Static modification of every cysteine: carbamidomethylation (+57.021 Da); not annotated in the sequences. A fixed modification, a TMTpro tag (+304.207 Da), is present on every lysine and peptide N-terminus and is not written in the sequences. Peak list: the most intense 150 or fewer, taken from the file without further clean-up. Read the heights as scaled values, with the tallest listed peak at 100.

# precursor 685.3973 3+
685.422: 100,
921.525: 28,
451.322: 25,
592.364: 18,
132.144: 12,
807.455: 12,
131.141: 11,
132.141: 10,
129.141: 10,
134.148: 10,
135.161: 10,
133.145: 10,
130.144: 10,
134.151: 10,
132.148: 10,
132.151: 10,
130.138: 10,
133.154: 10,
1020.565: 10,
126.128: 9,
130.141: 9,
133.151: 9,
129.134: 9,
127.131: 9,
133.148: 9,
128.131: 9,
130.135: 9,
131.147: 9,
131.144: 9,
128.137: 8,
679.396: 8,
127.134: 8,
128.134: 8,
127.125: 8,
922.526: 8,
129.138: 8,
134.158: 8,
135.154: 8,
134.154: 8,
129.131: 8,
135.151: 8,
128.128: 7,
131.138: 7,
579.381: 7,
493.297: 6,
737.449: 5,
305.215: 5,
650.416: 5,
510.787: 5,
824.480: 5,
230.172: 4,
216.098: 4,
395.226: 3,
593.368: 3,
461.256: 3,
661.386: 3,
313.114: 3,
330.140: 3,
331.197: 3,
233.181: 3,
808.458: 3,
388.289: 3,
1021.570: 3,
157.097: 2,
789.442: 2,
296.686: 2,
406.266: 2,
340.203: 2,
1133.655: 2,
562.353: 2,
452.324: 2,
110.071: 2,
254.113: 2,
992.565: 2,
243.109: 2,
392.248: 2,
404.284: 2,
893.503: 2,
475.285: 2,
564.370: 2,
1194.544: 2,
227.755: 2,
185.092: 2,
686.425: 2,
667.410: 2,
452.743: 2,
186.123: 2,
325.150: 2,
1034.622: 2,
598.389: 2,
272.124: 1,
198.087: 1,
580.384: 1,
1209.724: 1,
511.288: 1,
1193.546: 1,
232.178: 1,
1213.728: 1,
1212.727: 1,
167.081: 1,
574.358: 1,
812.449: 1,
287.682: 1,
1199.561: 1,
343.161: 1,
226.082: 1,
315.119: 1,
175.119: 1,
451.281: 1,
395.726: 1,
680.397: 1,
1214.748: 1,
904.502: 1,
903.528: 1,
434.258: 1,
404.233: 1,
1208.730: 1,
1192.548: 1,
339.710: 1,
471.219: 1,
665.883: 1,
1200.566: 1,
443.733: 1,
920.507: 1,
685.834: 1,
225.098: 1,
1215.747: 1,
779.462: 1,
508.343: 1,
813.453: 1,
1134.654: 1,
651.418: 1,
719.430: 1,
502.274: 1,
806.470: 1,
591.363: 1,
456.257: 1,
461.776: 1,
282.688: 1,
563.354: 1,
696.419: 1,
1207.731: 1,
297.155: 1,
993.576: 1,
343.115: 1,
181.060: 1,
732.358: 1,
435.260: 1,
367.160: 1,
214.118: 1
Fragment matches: 451.322: y1 +K, 579.381: y2 +Q, 650.416: y3 +A, 737.449: y4 +S, 824.480: y5 +S, 921.525: y6 +P, 1034.622: y7 +I, 406.266: b1 +T, 493.297: b2 +S, 592.364: b3 +V, 679.396: b4 +S, 807.455: b5 +Q, 1020.565: b7 +NV, 1133.655: b8 +I, 562.353: y2-NH3, 806.470: y5-H2O, 404.233: y5-NH3++, 903.528: y6-H2O, 904.502: y6-NH3, 475.285: b2-H2O, 574.358: b3-H2O, 661.386: b4-H2O, 789.442: b5-H2O, 564.370: a3, 779.462: a5, 157.097: int(PS-CO), 167.081: int(PS-H2O), 185.092: int(PS), 186.123: int(NV-CO), 198.087: int(SQ-H2O), 214.118: int(NV), 216.098: int(SQ), 243.109: int(QN), 254.113: int(PSS-H2O), 272.124: int(PSS), 330.140: int(SQN), 343.161: int(PSSA), 471.219: int(PSSAQ), 305.215: tag ion, 126.128: reporter, 127.125: reporter, 127.131: reporter, 127.134: reporter, 128.128: reporter, 128.131: reporter, 128.134: reporter, 128.137: reporter, 129.131: reporter, 129.134: reporter, 129.138: reporter, 129.141: reporter, 130.135: reporter, 130.138: reporter, 130.141: reporter, 130.144: reporter, 131.138: reporter, 131.141: reporter, 131.144: reporter, 131.147: reporter, 132.141: reporter, 132.144: reporter, 132.148: reporter, 132.151: reporter, 133.145: reporter, 133.148: reporter, 133.151: reporter, 133.154: reporter, 134.148: reporter, 134.151: reporter, 134.154: reporter, 134.158: reporter, 135.151: reporter, 135.154: reporter, 135.161: reporter, 452.324: y1 13C, 563.354: y2-NH3 13C, 580.384: y2 13C, 593.368: b3 13C, 651.418: y3 13C, 680.397: b4 13C, 808.458: b5 13C, 922.526: y6 13C, 1021.570: b7 13C, 1134.654: b8 13C
Proposed sequence: TSVSQNVIPSSAQK, probability 0.99
Monoisotopic mass: 2053.1665 Da
Backbone bonds with an ion: 12 of 13
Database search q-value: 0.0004
From protein: Centromere protein C (CENPC, Q03188)
Position in protein: 167-180
Observed mass: 2053.170 Da

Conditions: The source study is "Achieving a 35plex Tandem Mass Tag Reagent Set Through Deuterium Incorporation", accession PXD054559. Organism: Homo sapiens. Conditions of this sample: material: cells. Digestion: trypsin. Fragmentation used: HCD.